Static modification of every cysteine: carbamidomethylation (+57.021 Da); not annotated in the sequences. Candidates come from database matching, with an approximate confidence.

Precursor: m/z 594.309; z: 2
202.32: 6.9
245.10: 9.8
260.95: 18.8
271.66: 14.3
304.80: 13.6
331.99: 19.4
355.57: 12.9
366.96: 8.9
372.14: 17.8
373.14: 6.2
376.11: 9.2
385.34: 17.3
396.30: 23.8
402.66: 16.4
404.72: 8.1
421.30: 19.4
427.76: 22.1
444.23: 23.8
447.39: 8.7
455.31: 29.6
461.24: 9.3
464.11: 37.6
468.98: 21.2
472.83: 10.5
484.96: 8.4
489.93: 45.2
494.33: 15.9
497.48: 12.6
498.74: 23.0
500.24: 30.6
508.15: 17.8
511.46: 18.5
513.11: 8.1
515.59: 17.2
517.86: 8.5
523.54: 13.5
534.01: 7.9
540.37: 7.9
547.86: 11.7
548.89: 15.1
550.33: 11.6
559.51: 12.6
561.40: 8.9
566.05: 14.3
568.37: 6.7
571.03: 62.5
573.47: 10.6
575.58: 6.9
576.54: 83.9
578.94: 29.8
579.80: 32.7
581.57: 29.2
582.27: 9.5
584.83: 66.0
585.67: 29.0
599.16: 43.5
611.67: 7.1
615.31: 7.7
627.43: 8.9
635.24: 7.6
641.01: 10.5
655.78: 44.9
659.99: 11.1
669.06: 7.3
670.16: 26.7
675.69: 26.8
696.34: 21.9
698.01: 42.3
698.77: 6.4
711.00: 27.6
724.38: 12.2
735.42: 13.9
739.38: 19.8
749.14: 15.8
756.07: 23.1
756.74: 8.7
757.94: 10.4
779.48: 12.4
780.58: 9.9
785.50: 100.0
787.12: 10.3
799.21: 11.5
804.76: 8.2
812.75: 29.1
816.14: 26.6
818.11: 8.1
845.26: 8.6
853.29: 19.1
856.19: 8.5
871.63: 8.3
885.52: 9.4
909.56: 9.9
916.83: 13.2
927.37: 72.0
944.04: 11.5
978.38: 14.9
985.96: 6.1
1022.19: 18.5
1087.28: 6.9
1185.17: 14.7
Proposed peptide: MEAASVVQQPK
Assignment confidence: very strong
Molecular formula: C50H86N14O17S; Theoretical neutral mass: 1186.6016 Da; Backbone bonds with an ion: 7 of 10; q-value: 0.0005; Source protein: PTS system mannose-specific EIIAB component (C8U37_10881, A0A2T5IL11); Residues: 138-148; Taxon: Trichococcus patagoniensis; Observed mass: 1186.603 Da
Labelled peaks:
b2: 260.95
b3: 331.99
y3: 372.14
y3+i: 373.14
y9^2: 464.11
b5: 489.93
y4: 500.24
b6-H2O: 571.03
prec-H2O^2: 584.83
y5: 599.16
b7-H2O: 670.16
y6: 698.01
y7: 785.50
b8-NH3: 799.21
b8: 816.14
y8: 856.19
y9: 927.37

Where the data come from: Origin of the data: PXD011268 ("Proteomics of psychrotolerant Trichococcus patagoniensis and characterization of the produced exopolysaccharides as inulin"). Biological source: Trichococcus patagoniensis. Experimental condition: strain: DSM 18806T; material: cells; treatment: growth at 30 °C; extract: French press lysate, in-gel tryptic digest; fraction: gel slice c. Digestion was done with trypsin. The mass spectrometer used was LTQ Orbitrap, with CID as the fragmentation method. Expect fragment mass errors of up to 0.5 m/z.